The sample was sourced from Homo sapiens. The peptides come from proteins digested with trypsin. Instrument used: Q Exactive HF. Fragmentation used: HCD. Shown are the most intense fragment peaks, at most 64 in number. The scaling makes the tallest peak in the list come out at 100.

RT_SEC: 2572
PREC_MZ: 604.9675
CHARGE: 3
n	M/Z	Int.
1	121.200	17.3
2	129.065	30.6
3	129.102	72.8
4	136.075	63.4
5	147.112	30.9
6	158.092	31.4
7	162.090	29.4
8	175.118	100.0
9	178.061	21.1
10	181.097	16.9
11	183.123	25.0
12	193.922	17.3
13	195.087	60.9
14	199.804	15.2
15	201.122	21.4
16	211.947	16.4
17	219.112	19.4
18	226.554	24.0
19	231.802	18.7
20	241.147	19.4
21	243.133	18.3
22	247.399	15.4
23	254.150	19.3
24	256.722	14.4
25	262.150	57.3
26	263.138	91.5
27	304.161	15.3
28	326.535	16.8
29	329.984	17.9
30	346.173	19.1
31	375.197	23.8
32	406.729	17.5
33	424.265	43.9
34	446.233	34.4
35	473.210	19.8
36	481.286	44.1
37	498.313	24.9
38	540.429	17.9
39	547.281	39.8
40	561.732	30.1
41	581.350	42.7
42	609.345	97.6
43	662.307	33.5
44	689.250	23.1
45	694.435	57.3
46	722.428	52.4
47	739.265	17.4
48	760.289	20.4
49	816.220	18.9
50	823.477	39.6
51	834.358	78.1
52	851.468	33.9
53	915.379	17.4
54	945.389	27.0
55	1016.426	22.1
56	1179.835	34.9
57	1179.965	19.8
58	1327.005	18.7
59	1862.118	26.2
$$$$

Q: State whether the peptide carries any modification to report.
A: Yes. Modification entry: an acetaldehyde adduct on the N-terminus.

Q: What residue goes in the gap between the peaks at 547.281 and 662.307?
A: The spacing of 115.026 matches aspartate (D), whose residue mass is 115.027.

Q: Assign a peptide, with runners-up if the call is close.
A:
1. [Delta:H(2)C(2)]-RLQGQLEQGDDTAAER, 90%

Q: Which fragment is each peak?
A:
| m/z | ion |
|---|---|
| 158.09 | y1-NH3+ |
| 175.12 | y1+ |
| 183.12 | b1+ |
| 241.15 | b4++ |
| 304.16 | y2+ |
| 375.20 | y3+ |
| 424.27 | b3+ |
| 446.23 | y4+ |
| 481.29 | b4+ |
| 547.28 | y5+ |
| 581.35 | a5+ |
| 609.35 | b5+ |
| 662.31 | y6+ |
| 694.44 | a6+ |
| 722.43 | b6+ |
| 823.48 | a7+ |
| 834.36 | y8+ |
| 851.47 | b7+ |
| 945.39 | y9-NH3+ |

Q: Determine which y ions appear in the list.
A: y1, y2, y3, y4, y5, y6 and y8.

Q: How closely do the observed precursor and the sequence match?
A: theoretical_mz=604.9660; error=+2.5 ppm.

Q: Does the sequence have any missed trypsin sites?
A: After R1; 1 in total.

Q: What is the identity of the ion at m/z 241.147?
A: m/z 241.147 is b4++: the first 4 residues (RLQG), charge 2+.